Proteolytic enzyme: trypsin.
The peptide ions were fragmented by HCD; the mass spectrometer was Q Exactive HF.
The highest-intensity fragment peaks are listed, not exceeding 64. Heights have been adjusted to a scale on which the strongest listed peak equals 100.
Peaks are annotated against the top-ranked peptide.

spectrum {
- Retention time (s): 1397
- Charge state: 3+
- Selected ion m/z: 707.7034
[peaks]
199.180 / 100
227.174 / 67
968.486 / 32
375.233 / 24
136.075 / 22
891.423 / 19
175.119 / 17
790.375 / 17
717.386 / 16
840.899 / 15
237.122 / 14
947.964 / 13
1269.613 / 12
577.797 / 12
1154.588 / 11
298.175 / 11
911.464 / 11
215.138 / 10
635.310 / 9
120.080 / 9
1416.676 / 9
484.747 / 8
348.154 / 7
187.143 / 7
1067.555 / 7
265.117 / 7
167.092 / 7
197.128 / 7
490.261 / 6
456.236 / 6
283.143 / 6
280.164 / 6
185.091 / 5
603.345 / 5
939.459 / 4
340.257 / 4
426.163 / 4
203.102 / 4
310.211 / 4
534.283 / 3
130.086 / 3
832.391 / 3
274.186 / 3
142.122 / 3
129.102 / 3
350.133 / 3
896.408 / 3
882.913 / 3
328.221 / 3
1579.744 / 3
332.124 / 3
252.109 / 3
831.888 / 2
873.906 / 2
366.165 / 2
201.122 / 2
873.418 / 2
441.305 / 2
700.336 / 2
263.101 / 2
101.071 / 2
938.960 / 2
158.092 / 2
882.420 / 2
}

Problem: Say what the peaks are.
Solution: 175.119 is y1, 274.186 is y2, 375.233 is y3, 490.261 is y4, 603.345 is y5, 717.386 is y6, 911.464 is y7, 456.236 is y7++, 968.486 is y8, 484.747 is y8++, 1067.555 is y9, 534.283 is y9++, 1154.588 is y10, 577.797 is y10++, 1269.613 is y11, 635.310 is y11++, 1416.676 is y12, 1579.744 is y13, 790.375 is y13++, 840.899 is y14++, 891.423 is y15++, 947.964 is y16++, 227.174 is b2, 340.257 is b3, 441.305 is b4, 158.092 is y1-NH3, 237.122 is y4-NH3++, 700.336 is y12-NH3++, 831.888 is y14-H2O++, 832.391 is y14-NH3++, 882.420 is y15-H2O++, 882.913 is y15-NH3++, 938.960 is y16-H2O++, 939.459 is y16-NH3++, 199.180 is a2, 185.091 is internal TT-H2O, 187.143 is internal LT-CO, 197.128 is internal LT-H2O, 201.122 is internal TV, 203.102 is internal TT, 215.138 is internal LT, 252.109 is internal GH[Carbamidomethyl], 263.101 is internal FD, 265.117 is internal TY, 310.211 is internal LLT-H2O, 328.221 is internal LLT, 332.124 is internal FDS-H2O, 348.154 is internal TTY-H2O, 350.133 is internal FDS, 366.165 is internal TTY, 426.163 is internal YFD, 120.080 is imm F, 136.075 is imm Y

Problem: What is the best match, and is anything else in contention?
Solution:
  LLLTTYFDSVGH[Carbamidomethyl]NLDTVR - strong

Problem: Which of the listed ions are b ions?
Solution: b2, b3 and b4.

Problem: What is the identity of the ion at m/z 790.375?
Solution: It is y13++ at m/z 790.375: the last 13 residues (YFDSVGHNLDTVR), charge 2+.

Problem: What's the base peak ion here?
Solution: The identity of the m/z 199.180 peak is a2: the first 2 residues (LL), charge 1+, minus CO.

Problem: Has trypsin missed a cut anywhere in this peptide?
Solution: Missed cleavages: none.